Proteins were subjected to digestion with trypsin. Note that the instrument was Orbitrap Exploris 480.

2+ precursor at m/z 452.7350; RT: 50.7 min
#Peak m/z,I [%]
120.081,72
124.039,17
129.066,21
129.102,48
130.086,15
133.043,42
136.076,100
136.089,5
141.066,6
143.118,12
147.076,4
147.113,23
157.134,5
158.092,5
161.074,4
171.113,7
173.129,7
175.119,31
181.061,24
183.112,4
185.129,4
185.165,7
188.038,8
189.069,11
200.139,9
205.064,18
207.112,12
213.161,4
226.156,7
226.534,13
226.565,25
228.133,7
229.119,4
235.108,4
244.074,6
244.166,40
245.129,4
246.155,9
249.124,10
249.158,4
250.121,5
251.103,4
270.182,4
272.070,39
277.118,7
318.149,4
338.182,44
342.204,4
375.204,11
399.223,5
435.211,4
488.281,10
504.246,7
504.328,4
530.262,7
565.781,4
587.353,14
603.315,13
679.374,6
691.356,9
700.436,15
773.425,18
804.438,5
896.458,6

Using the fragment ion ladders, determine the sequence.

The neutral mass of the precursor (m/z 452.7350, 2+) is 903.455 Da.

Beginning at water plus a proton (19.018), read the y ions from the C-terminus:
y1 147.113: +128.095 = K
y2 244.166: +97.053 = P
y3 375.204: +131.038 = M
y4 504.246: +129.042 = E
y5 603.315: +99.069 = V
y7 773.425: +170.110 = a gap that could be A + V, or G + L/I
From the final y ion to the full peptide (MH+): 131.04 = M

b series, read from the N-terminus, beginning at a proton (1.007):
b2 189.069: +188.062 = a gap that could be G + M, or S + T
b ion 530.262: +341.193 = a gap, left open
How far from the last b ion to MH+ minus water? 356.19 = a gap, left open

Given the precursor mass, the b ion at 189.069 and the y ion at 773.425 break bonds that are 57.02 apart: G
Given the precursor mass, the b ion at 189.069 and the y ion at 603.315 break bonds that are 113.09 apart: L/I

Matched peptide: MGIVEMPK. Calculated mass: 903.456 Da. The masses do not tell L from I, so that choice is not read from the ladders.

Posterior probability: 99%
Marked peaks:
y1-H2O 129.102
y1-NH3 130.086
y1 147.113
a2 161.074
b2 189.069
y2-H2O 226.156
y2 244.166
y3 375.204
y4 504.246
b5 530.262
y5 603.315
y7 773.425